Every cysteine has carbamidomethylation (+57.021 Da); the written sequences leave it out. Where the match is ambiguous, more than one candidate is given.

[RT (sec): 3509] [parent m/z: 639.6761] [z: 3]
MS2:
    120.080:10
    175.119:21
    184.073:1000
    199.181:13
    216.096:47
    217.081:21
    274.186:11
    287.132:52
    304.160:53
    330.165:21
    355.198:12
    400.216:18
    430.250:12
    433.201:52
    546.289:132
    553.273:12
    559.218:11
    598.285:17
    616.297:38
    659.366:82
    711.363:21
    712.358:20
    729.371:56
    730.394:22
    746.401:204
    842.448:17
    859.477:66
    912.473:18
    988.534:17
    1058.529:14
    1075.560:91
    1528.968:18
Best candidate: TNAITDLISELSLLEER [confident]
Mods: none
Error: -2.0 ppm
Bond coverage: 14 of 16
Precursor neutral mass: 1916.006 Da
Order not shown by the fragments: T1-N2, T5-D6
Assignments:
  175.119 y1
  304.160 y2
  433.201 y3
  546.289 y4
  659.366 y5
  746.401 y6
  859.477 y7
  430.250 y7++
  988.534 y8
  1075.560 y9
  216.096 b2
  287.132 b3
  400.216 b4
  616.297 b6
  729.371 b7
  842.448 b8
  1058.529 b10
  598.285 b6-H2O
  711.363 b7-H2O
  712.358 b7-NH3
  912.473 b9-NH3
  217.081 int(TD)
  330.165 int(ITD)

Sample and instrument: Origin (species): Homo sapiens. MS2 fragmentation method: HCD.